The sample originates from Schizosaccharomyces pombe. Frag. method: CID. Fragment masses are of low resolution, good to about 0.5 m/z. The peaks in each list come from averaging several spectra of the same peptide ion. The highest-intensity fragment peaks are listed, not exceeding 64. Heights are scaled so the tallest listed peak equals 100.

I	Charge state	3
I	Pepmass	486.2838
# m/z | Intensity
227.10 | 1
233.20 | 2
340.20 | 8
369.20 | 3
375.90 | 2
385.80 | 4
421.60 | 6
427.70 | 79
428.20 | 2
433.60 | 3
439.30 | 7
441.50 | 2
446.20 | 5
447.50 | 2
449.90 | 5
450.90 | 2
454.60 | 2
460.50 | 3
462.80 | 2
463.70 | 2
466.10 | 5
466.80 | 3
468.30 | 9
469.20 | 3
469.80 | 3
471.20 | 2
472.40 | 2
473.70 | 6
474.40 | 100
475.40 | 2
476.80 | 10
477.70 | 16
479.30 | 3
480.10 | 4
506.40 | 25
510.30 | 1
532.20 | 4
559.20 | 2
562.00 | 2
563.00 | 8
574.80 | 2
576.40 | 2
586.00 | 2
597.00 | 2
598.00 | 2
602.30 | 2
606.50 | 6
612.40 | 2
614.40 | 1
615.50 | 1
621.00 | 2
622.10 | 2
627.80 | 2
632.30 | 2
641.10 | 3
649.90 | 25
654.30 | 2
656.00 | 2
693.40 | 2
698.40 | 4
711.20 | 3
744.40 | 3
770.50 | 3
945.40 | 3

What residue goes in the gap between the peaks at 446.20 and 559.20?
Gap 113.00: leucine or isoleucine (L/I), residue mass 113.08.

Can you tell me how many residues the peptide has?
14 residues in total.

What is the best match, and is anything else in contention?
ASSSIIKPDAILNK
Probability correct: 99%

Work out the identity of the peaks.
385.80 y7++ | 427.70 y12-H2O+++ | 446.20 b5+ | 449.90 y8++ | 476.80 b10-H2O++ | 477.70 b10-NH3++ | 506.40 y9++ | 559.20 b6+ | 563.00 y10++ | 606.50 y11++ | 649.90 y12++ | 770.50 y7+

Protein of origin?
Serine/threonine-protein phosphatase 2A activator 1 (rrd1, O36016), residues 230 to 243.